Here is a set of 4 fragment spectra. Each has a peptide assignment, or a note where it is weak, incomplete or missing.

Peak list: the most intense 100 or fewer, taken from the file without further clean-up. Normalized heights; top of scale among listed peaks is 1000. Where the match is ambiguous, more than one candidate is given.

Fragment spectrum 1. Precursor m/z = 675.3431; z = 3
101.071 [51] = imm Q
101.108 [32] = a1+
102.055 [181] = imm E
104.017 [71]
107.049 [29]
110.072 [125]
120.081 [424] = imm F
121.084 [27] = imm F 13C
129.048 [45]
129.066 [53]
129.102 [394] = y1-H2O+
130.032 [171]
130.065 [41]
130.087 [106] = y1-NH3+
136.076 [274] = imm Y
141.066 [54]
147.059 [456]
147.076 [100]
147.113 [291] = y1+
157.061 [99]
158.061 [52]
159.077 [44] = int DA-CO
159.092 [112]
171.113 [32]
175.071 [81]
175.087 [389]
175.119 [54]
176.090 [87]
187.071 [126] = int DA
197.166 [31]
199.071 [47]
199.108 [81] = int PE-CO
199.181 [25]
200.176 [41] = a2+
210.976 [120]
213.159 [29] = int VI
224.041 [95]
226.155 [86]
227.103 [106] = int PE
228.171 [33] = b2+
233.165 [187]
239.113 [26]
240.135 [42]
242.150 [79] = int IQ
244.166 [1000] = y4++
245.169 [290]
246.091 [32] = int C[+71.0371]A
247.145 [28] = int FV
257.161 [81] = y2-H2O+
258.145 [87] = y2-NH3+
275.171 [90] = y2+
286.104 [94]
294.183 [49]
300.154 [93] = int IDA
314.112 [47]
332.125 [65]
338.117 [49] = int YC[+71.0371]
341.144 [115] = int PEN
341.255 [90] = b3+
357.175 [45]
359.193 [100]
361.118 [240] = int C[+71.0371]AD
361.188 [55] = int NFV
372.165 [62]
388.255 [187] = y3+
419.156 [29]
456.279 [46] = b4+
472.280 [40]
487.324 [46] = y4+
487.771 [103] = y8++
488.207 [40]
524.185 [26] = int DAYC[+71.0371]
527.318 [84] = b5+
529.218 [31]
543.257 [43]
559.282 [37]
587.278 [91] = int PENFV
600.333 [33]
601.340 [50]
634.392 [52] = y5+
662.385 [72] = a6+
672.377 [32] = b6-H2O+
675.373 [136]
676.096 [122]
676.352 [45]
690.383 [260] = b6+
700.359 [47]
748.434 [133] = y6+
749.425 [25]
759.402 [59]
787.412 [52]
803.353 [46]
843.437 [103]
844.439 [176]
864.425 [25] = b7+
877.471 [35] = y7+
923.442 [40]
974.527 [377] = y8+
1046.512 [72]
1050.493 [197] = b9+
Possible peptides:
- KVIDAYC[+71.0371]ADPENFVIQK (prob. 90%)
Organism: Bacillus subtilis

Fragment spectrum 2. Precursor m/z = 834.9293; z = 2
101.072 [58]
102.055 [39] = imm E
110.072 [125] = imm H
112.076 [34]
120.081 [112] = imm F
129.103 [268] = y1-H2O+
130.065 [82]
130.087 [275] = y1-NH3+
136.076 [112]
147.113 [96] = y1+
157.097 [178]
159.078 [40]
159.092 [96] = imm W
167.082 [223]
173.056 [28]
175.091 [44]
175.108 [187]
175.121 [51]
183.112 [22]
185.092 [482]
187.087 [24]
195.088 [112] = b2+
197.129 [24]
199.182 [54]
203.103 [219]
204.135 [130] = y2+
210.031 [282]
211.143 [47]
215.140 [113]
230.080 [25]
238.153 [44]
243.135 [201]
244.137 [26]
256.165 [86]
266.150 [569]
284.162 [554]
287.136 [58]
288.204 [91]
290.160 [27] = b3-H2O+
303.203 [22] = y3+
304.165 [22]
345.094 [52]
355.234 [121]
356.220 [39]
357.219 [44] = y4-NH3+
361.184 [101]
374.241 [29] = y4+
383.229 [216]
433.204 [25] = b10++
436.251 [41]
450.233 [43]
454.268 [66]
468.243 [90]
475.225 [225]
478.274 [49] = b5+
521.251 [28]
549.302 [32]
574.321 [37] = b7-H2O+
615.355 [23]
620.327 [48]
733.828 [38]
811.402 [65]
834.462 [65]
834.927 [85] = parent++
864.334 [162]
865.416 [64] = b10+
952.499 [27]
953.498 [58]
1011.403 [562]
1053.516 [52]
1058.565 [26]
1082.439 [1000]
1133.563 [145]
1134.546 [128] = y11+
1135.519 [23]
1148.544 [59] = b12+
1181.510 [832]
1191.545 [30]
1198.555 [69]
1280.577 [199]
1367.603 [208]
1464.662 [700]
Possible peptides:
- HGLGIGGSGEPWFAVGK (prob. 90%)
Modified residues: none; Molecular formula: C77H113N21O21; Organism: Bacillus subtilis; Order not shown by the fragments: H1-G2, L3-I5, G7-E10, P11-W12

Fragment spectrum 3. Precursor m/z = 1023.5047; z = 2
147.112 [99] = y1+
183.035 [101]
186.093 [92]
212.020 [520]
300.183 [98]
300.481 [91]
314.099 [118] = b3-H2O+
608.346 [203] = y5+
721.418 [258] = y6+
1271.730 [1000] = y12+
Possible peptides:
- ESDEDQAPSGPLVIGYQIK (prob. 60%)

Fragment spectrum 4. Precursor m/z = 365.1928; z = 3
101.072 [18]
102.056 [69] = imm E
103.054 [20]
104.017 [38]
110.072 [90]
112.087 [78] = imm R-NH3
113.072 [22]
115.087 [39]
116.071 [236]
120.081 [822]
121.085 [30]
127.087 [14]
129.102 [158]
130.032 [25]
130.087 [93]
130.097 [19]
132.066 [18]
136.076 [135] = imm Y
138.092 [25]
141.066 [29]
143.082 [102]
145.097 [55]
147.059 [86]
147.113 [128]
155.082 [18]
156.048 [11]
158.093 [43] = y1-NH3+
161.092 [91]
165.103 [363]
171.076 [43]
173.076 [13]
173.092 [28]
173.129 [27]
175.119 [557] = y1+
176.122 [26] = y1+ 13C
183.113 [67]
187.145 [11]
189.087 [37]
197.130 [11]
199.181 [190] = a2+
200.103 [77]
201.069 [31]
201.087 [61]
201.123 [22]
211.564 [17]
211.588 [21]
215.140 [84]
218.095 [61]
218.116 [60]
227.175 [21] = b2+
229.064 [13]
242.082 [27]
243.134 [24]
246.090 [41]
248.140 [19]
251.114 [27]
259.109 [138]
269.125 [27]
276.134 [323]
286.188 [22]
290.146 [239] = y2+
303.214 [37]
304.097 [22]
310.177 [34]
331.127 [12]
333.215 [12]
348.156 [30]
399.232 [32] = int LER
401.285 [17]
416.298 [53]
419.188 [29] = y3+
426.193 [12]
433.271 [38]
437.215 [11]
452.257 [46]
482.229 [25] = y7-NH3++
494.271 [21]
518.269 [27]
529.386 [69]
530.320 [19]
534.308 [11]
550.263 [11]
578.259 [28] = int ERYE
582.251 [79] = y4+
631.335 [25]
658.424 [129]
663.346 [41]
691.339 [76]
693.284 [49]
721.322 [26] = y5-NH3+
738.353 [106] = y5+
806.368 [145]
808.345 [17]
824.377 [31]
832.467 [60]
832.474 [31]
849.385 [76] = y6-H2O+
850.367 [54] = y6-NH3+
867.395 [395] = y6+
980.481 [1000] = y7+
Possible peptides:
- ILERYEDR (prob. 99%)
Modified residues: none; Molecular formula: C47H76N14O16; Order not shown by the fragments: none

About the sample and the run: The sample derives from Bacillus subtilis subsp. subtilis str. 168. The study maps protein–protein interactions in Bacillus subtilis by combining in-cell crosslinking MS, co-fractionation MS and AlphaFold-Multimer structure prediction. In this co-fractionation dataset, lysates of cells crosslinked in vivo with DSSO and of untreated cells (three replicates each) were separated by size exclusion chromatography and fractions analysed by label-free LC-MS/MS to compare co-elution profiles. Proteolysis: trypsin. Tandem mass spectra were obtained on Q Exactive.